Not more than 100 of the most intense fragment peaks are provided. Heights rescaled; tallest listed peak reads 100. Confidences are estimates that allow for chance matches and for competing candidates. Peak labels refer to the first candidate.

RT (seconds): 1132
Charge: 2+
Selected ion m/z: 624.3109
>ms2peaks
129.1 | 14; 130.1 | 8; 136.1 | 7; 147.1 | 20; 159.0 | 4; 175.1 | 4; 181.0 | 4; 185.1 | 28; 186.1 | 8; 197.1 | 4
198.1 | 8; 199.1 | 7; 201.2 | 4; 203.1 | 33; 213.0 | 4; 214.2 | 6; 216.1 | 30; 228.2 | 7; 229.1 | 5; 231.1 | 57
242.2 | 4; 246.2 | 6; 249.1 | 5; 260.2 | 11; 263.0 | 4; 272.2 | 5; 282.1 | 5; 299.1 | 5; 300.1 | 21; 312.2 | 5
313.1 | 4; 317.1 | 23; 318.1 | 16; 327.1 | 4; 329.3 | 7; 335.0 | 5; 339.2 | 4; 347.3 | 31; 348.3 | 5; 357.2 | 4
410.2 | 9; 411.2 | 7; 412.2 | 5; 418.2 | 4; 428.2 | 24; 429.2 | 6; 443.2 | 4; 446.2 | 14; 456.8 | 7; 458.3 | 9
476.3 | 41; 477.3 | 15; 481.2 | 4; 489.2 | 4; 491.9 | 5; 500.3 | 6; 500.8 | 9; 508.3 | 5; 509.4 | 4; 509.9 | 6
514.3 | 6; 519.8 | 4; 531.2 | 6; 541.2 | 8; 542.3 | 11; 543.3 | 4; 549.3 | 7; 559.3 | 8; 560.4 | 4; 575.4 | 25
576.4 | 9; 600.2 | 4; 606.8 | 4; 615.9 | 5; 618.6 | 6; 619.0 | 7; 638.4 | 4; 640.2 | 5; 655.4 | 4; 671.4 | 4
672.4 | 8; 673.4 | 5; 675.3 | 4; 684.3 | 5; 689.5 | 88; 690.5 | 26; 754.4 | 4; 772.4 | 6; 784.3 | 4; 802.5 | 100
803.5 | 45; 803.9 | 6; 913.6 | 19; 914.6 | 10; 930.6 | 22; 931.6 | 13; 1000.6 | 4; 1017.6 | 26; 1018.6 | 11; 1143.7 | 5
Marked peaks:
  147.1 y1
  260.2 y2
  347.3 y3
  476.3 y4
  575.4 y5
  689.5 y6
  802.5 y7
  930.6 y8
  1017.6 y9
  231.1 b2
  318.1 b3
  446.2 b4
  559.3 b5
  772.4 b7
  129.1 y1-H2O
  242.2 y2-H2O
  329.3 y3-H2O
  458.3 y4-H2O
  671.4 y6-H2O
  672.4 y6-NH3
  913.6 y8-NH3
  1000.6 y9-NH3
  213.0 b2-H2O
  300.1 b3-H2O
  428.2 b4-H2O
  541.2 b5-H2O
  542.3 b5-NH3
  754.4 b7-H2O
  203.1 a2
  418.2 a4
  477.3 y4 isotope
  543.3 b5-NH3 isotope
  560.4 b5 isotope
  576.4 y5 isotope
  690.5 y6 isotope
  803.5 y7 isotope
  914.6 y8-NH3 isotope
  931.6 y8 isotope
  1018.6 y9 isotope
Proposed peptide: DDSQLNVESLK
Certainty: confident
Runners-up: nothing close
PTMs: none | Monoisotopic mass: 1246.6041 Da | Precursor mass error: +2.5 ppm | Backbone bonds with an ion: 9 of 10 | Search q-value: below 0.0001 | Source protein: pyruvate, phosphate dikinase (Nmar_0951, A9A2D6) | Position in protein: 169-179 | Order taken from the database: none

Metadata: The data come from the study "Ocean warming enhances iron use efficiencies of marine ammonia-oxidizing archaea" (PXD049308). Sample organism: Nitrosopumilus maritimus SCM1. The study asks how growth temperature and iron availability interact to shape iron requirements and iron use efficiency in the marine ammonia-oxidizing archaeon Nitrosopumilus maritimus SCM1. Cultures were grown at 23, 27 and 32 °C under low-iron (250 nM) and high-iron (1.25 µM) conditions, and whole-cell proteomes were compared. Recorded for this sample: strain: SCM1; material: whole cells; medium: trace metal clean medium with 1 mM ammonia. Protease for the digest: trypsin. Instrument of acquisition: Orbitrap Fusion. Fragment masses are of low resolution, good to about 0.5 m/z.